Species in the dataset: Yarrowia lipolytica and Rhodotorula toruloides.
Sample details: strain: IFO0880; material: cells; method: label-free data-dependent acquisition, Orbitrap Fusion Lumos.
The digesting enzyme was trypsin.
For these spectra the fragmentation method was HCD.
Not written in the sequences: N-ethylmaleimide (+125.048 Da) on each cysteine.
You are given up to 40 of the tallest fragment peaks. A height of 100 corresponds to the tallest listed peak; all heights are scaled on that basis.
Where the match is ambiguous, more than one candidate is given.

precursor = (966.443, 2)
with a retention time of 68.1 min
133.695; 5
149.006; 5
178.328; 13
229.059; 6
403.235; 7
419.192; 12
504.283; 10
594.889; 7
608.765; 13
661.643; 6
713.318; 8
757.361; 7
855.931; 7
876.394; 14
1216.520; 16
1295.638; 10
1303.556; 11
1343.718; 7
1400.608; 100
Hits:
1. AFAELPSPQDYPDYYR [probable]
Mods: none | Molecular formula: C90H122N20O28 | Theoretical neutral mass: 1930.8737 Da | Share of listed intensity explained: 66% | Observed mass: 1930.871 Da | Specificity: one end was not made by the enzyme
Marked peaks: y_5 at 713.32, y_6 at 876.39, y_9 at 1216.52, y_9(2+) at 608.77, y_10 at 1303.56, y_11 at 1400.61, b_4 at 419.19